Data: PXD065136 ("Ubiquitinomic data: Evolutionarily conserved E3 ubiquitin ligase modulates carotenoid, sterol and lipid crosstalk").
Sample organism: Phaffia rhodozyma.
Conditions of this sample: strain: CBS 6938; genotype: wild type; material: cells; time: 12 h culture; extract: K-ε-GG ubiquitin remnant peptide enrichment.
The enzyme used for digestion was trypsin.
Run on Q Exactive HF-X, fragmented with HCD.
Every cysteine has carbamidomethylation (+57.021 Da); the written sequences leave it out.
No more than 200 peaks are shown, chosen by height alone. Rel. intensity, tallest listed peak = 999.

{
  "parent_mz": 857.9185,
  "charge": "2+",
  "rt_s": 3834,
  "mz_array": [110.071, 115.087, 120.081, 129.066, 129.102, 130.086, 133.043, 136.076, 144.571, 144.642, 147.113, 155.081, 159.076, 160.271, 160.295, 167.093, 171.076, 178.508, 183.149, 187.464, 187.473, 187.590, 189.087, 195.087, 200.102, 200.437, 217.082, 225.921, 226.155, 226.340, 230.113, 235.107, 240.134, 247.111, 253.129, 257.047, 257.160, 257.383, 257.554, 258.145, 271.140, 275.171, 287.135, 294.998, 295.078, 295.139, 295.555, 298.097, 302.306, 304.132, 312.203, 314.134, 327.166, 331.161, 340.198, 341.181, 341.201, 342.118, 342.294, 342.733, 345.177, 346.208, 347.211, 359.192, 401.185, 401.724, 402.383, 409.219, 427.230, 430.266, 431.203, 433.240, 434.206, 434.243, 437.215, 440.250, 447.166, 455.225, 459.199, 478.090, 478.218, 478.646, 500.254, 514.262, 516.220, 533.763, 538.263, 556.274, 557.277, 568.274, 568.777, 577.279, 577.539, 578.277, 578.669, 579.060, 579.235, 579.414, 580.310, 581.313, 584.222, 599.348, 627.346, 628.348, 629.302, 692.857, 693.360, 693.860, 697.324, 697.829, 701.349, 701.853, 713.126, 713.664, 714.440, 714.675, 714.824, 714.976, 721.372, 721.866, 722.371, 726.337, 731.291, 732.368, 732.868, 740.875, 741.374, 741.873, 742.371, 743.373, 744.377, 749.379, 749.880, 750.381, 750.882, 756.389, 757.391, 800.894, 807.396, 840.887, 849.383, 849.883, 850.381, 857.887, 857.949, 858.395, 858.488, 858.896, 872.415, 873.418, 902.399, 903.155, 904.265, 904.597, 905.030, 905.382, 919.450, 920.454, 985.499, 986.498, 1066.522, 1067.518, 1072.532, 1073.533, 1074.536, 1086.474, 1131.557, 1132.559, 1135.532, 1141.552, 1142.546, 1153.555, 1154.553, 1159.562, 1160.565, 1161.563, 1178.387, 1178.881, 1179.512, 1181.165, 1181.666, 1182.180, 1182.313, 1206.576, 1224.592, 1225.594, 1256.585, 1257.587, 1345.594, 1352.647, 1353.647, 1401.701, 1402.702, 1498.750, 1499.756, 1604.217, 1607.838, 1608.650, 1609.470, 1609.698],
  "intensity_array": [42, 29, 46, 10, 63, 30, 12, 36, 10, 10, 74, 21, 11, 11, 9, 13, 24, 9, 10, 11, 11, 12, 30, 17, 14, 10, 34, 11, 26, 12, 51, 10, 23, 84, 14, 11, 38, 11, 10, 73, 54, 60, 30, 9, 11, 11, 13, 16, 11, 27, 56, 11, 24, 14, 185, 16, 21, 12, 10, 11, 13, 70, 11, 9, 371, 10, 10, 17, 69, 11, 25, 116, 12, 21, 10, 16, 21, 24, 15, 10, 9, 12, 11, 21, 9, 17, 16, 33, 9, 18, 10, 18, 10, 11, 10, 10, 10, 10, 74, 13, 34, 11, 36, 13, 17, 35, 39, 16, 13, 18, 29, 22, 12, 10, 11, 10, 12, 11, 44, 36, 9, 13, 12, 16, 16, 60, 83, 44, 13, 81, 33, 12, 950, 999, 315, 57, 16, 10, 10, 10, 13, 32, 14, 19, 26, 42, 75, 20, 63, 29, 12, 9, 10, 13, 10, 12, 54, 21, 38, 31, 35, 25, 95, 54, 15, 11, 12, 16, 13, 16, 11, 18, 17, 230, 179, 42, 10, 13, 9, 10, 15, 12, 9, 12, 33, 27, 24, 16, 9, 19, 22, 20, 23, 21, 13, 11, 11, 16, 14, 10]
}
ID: TDPK[GG]SSLEYFSAQK (99%)
Modifications: a diglycine remnant of ubiquitin on K4
Precursor error: +0.9 ppm
Bond coverage: 13 of 13
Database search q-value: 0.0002
From protein: thioredoxin-dependent peroxiredoxin (A0A0F7SNG0)
Residues: 186-199
Protein's organism: Phaffia rhodozyma
Fragment annotation: y12++ M+1 (750.381) | y12++ (749.880) | y12++ M+2 (750.882) | y10 (1159.562) | internal PK[GG] (340.198) | y10 M+1 (1160.565) | y4 (433.240) | y9 (1072.532) | y12-NH3++ (741.374) | y6 (743.373) | y1 (147.113) | y5 (580.310) | y2-NH3 (258.145) | y3 (346.208) | internal PK[GG]S (427.230) | y7 (872.415) | y1-H2O (129.102) | y12-H2O++ (740.875) | y2 (275.171) | internal PK[GG]SSLE (756.389) | internal PK[GG]-CO (312.203) | y9 M+1 (1073.533) | F immonium (120.081) | y12-NH3++ M+1 (741.873) | y10 M+2 (1161.563) | y8 (985.499) | y2-H2O (257.160) | internal PK[GG]SSL (627.346) | Y immonium (136.076) | b2 (217.082) | b4 (556.274) | y6 M+1 (744.377) | y8 M+1 (986.498) | internal SAQ (287.135) | y1-NH3 (130.086) | a2 (189.087) | y7 M+1 (873.418) | y11++ (701.349) | internal DPK[GG] (455.225) | y11 M+1 (1402.702) | y11++ M+1 (701.853) | y4 M+1 (434.243) | internal PK[GG] M+1 (341.201) | internal PK[GG]SS (514.262) | y12 (1498.750) | y11 (1401.701) | internal PK[GG]S-H2O (409.219) | internal PK[GG]SSLE M+1 (757.391) | y10-H2O (1141.552) | b4-H2O (538.263) | y9 M+2 (1074.536) | internal AQ (200.102) | y5 M+1 (581.313) | internal PK[GG]SSL M+1 (628.348) | y12 M+1 (1499.756) | b9 (1135.532) | y12-NH3++ M+2 (742.371) | internal FSAQ (434.206) | internal SA (159.076) | b3 (314.134) | y10-H2O M+1 (1142.546) | y3 M+1 (347.211) | y13++ (807.396) | internal FS (235.107) | b8-NH3++ (478.218) | b4 M+1 (557.277)